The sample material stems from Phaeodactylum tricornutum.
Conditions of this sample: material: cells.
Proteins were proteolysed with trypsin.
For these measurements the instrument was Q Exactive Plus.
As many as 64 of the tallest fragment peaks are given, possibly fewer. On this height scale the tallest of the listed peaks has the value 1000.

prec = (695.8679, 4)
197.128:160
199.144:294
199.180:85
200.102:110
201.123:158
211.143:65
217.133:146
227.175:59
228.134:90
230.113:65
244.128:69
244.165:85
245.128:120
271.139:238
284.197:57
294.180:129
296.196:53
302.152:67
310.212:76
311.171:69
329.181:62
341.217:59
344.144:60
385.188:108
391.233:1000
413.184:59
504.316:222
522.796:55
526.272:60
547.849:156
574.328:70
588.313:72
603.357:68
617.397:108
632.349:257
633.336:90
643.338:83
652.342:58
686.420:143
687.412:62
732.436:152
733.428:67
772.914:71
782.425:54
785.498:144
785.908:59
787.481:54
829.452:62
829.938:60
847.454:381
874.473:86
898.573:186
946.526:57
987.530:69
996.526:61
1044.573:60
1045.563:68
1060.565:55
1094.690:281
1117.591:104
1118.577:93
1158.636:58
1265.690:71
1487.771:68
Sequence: AAQMGILALMVH(+57.02)EQLGNVDDILPFK
Assignment confidence: 0.20
Alternative assignments: (+57.02)-AAQMGILALMVHEQLGNVDDILPFK (0.05)
The peaks do not settle the modification site.
Fragment matches (first sequence): {"b3": 271.139, "internal GIL": 284.197, "y2": 294.180, "internal MGI": 302.152, "internal DDI": 344.144, "y3": 391.233, "y4": 504.316, "y5": 617.397, "y7": 847.454, "y8": 946.526, "y9": 1060.565, "y10": 1117.591, "y13": 1487.771}